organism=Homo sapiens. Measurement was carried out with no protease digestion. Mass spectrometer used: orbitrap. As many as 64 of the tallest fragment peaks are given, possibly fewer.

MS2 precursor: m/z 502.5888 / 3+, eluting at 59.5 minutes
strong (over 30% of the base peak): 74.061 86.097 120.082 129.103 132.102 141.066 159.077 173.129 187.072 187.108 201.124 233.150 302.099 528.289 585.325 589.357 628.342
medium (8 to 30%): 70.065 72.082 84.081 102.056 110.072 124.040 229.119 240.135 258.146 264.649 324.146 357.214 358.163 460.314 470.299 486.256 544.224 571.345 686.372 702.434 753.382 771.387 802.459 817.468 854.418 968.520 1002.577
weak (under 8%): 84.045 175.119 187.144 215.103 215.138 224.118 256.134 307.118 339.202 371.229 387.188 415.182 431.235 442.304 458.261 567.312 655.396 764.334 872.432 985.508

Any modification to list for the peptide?
No, nothing to report.

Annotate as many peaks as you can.
y1 (175.119) | y3 (431.235) | y4 (528.289) | y4^2 (264.649) | y8 (968.520) | b2 (215.103) | b6 (764.334) | y4-NH3^2 (256.134) | a2 (187.108) | parent^2 (753.382) | Imm-P (70.065) | Imm-V (72.082) | Imm-T (74.061) | Imm-E-H2O (84.045) | Imm-L/I (86.097) | Imm-E (102.056) | Imm-H (110.072)

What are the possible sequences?
DVWHPELTPQQR - almost certain
Further peaks fit a co-eluting peptide: GEDLEKVTL, charge 2, m/z 502.27; its peaks: y1 (132.102) | b2 (187.072) | y2 (233.150) | b3 (302.099) | b4 (415.182) | y4 (460.314) | b5 (544.224) | y5 (589.357) | b7 (771.387) | y7 (817.468) | b8 (872.432)